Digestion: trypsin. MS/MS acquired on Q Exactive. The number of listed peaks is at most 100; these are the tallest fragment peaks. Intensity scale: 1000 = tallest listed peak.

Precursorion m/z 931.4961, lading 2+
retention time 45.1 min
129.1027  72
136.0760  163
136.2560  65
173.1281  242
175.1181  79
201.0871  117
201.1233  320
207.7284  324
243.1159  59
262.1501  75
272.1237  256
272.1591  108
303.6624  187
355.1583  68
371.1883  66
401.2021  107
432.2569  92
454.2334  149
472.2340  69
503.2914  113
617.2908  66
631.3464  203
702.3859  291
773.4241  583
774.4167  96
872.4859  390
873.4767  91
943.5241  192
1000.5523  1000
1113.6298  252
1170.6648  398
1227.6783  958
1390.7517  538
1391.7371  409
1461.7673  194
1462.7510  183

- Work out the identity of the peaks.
  175.1181	y1 +R
262.1501	y2 +S
432.2569	y4 +GI
503.2914	y5 +A
631.3464	y6 +Q
702.3859	y7 +A
773.4241	y8 +A
872.4859	y9 +V
943.5241	y10 +A
1000.5523	y11 +G
1113.6298	y12 +L
1170.6648	y13 +G
1227.6783	y14 +G
1390.7517	y15 +Y
1461.7673	y16 +A
201.1233	b2 +TV
272.1591	b3 +A
401.2021	b4 +E
472.2340	b5 +A
454.2334	b5-H2O
617.2908	b6-H2O
173.1281	a2
201.0871	int AE
272.1237	int AEA
371.1883	int VAEA
136.0760	imm Y

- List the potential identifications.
  TVAEAYGGLGAVAAQAGISR 0.99

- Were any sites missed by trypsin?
  No site was missed.

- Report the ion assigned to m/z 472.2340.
  m/z 472.2340 corresponds to b5, i.e. the first 5 residues (TVAEA), charge 1+.

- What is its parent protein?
  Transcriptional regulator (WM16_17865, A0A107I4P1, Burkholderia ubonensis), residues 51 to 70 (shared; other genes: 2).